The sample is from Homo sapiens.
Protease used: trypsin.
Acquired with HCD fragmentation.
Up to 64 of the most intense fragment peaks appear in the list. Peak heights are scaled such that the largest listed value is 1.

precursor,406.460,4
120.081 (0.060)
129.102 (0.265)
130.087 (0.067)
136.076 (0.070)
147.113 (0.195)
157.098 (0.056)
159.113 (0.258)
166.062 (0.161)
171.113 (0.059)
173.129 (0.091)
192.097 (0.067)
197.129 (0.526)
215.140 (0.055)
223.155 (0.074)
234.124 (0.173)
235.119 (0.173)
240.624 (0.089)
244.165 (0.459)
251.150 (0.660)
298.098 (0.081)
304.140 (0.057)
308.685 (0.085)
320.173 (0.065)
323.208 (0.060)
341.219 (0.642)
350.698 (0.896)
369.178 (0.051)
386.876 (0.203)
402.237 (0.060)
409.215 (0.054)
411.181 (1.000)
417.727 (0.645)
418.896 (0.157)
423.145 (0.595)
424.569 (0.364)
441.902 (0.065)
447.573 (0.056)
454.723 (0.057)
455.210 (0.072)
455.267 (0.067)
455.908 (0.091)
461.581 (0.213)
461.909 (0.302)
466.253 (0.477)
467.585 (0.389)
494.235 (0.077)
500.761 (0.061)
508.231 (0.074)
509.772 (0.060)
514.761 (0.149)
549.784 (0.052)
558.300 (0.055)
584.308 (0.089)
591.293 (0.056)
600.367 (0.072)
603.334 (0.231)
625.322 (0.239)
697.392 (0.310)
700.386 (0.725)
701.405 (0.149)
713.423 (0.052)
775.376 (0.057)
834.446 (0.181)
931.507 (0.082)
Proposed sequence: LHC(cam)PPSPHLENPPK, probability 99%
Elemental formula: C72H111N21O20S
Monoisotopic mass: 1621.8035 Da
Bond coverage: 12 of 13
Protein's organism: Homo sapiens
Residues whose order the peaks leave open: L1-H2
Fragment ions:
120.081 (0.060) <n/a>
129.102 (0.265) <y1-H2O>
130.087 (0.067) <y1-NH3>
136.076 (0.070) <n/a>
147.113 (0.195) <y1>
157.098 (0.056) <n/a>
159.113 (0.258) <n/a>
166.062 (0.161) <n/a>
171.113 (0.059) <y3++>
173.129 (0.091) <n/a>
192.097 (0.067) <n/a>
197.129 (0.526) <n/a>
215.140 (0.055) <n/a>
223.155 (0.074) <a2>
234.124 (0.173) <n/a>
235.119 (0.173) <int(PH)>
240.624 (0.089) <n/a>
244.165 (0.459) <y2>
251.150 (0.660) <b2>
298.098 (0.081) <int(HC(cam))>
304.140 (0.057) <n/a>
308.685 (0.085) <n/a>
320.173 (0.065) <n/a>
323.208 (0.060) <y3-H2O>
341.219 (0.642) <y3>
350.698 (0.896) <n/a>
369.178 (0.051) <n/a>
386.876 (0.203) <n/a>
402.237 (0.060) <n/a>
409.215 (0.054) <y7-NH3++>
411.181 (1.000) <b3>
417.727 (0.645) <y7++>
418.896 (0.157) <n/a>
423.145 (0.595) <n/a>
424.569 (0.364) <n/a>
441.902 (0.065) <n/a>
447.573 (0.056) <n/a>
454.723 (0.057) <n/a>
455.210 (0.072) <n/a>
455.267 (0.067) <y4>
455.908 (0.091) <n/a>
461.581 (0.213) <n/a>
461.909 (0.302) <n/a>
466.253 (0.477) <y8++>
467.585 (0.389) <n/a>
494.235 (0.077) <int(HLEN)>
500.761 (0.061) <y9-H2O++>
508.231 (0.074) <b4>
509.772 (0.060) <y9++>
514.761 (0.149) <n/a>
549.784 (0.052) <y10-NH3++>
558.300 (0.055) <y10++>
584.308 (0.089) <y5>
591.293 (0.056) <int(PHLEN)>
600.367 (0.072) <n/a>
603.334 (0.231) <n/a>
625.322 (0.239) <n/a>
697.392 (0.310) <y6>
700.386 (0.725) <n/a>
701.405 (0.149) <n/a>
713.423 (0.052) <n/a>
775.376 (0.057) <n/a>
834.446 (0.181) <y7>
931.507 (0.082) <y8>